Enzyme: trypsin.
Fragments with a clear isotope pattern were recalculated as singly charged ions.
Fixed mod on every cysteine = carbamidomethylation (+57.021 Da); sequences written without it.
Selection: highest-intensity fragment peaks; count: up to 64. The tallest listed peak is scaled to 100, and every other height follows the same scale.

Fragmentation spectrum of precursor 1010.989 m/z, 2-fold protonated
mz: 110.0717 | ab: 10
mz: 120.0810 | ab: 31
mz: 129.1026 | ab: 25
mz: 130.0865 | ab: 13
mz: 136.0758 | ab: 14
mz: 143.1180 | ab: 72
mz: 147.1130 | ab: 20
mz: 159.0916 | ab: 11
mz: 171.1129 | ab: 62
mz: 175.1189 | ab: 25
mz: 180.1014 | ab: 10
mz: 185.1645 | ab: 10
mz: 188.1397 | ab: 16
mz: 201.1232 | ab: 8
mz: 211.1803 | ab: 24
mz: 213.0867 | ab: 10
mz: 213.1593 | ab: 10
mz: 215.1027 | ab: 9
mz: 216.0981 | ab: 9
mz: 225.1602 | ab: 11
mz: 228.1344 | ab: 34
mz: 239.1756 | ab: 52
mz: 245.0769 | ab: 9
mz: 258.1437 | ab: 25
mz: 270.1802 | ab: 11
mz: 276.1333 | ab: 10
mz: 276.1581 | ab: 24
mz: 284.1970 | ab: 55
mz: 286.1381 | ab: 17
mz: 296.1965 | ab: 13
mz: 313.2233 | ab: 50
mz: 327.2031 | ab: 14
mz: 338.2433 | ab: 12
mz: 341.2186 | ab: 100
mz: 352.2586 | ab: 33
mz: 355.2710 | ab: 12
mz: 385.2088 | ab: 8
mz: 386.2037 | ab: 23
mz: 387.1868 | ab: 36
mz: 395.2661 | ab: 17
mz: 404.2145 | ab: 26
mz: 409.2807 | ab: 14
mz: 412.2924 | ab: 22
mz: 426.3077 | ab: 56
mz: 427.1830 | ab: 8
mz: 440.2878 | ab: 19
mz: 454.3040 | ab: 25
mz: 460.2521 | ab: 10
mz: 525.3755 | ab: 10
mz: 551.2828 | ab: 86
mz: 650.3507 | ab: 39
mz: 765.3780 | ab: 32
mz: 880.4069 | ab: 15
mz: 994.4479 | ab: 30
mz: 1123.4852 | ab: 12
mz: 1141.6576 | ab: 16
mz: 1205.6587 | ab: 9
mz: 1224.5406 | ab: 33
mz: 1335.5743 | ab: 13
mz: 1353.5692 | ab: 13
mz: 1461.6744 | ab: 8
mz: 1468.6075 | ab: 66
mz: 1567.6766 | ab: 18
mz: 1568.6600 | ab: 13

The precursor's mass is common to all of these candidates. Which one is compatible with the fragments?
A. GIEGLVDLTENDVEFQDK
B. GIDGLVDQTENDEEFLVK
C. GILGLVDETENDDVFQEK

Answer C: GILGLVDETENDDVFQEK. Matches among the b and y ions: 7 for A, 3 for B and 17 for C.

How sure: 99%
Marked peaks: 341.22 [b4] | 551.28 [y4] | 143.12 [a2] | 1468.61 [y12] | 171.11 [b2] | 426.31 [a5] | 284.20 [b3] | 313.22 [a4] | 650.35 [y5] | 387.19 [y3-NH3] | 1224.54 [y10] | 765.38 [y6] | 120.08 [F immonium] | 994.45 [y8] | 404.21 [y3] | 454.30 [b5] | 129.10 [y1-H2O] | 258.14 [y2-H2O] | 276.16 [y2] | 386.20 [y3-H2O] | 147.11 [y1] | 1567.68 [y13] | 880.41 [y7] | 130.09 [y1-NH3] | 1353.57 [y11] | 1335.57 [y11-H2O] | 1123.49 [y9] | 270.18 [int GLV] | 276.13 [int FQ] | 213.16 [int LV] | 185.16 [int LV-CO] | 215.10 [int VD] | 245.08 [int DE] | 385.21 [int GLVD]